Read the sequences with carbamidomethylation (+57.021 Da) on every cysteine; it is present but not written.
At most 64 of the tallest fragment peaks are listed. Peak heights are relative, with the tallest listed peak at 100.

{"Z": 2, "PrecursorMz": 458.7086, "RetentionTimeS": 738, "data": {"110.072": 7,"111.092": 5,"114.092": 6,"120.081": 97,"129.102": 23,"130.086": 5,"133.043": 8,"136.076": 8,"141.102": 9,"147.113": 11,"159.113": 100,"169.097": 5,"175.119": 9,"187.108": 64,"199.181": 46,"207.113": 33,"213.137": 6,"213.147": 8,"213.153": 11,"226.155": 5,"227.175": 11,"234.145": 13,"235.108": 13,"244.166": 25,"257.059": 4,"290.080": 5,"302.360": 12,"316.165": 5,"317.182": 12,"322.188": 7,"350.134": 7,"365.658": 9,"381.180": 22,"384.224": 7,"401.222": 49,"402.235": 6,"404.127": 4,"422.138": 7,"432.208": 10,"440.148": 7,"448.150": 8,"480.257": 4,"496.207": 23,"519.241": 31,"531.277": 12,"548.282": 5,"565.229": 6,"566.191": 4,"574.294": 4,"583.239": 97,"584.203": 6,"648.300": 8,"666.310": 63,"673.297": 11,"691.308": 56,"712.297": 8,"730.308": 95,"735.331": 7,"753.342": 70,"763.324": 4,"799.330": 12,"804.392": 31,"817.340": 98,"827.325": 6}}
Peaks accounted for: 120.081 imm(F); 129.102 y1-H2O; 130.086 y1-NH3; 147.113 y1; 159.113 a2; 169.097 b2-H2O; 187.108 b2; 207.113 int(SF-CO); 234.145 y2; 235.108 int(SF); 316.165 b3-H2O; 317.182 y3-CH4SO; 350.134 int(FSD); 365.658 y6 2+; 381.180 y3; 432.208 y4-CH4SO; 496.207 y4; 519.241 y5-CH4SO; 565.229 y5-H2O; 583.239 y5; 666.310 y6-CH4SO; 712.297 y6-H2O; 730.308 y6; 753.342 y7-CH4SO; 799.330 y7-H2O; 817.340 y7
Candidate peptides:
1. VSFSDM(ox)SK - 99%
Modified residues: oxidation on M6
Chemical formula: C38H61N9O15S
Calculated mass: 915.4008 Da
Precursor error: +2.0 ppm
Intensity explained: 68%
Bonds covered: 7 of 7
Protein: Membrane protein insertase YidC (yidC, Q5ZR81)
Protein's organism: Legionella pneumophila
Measured neutral mass: 915.403 Da
Stretches of unproven order: none

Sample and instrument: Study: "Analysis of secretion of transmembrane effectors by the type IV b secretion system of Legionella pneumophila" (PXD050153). The biological source of the sample is Legionella pneumophila. Protease for the digest: trypsin. Precursors were fragmented using HCD; instrument: Q Exactive.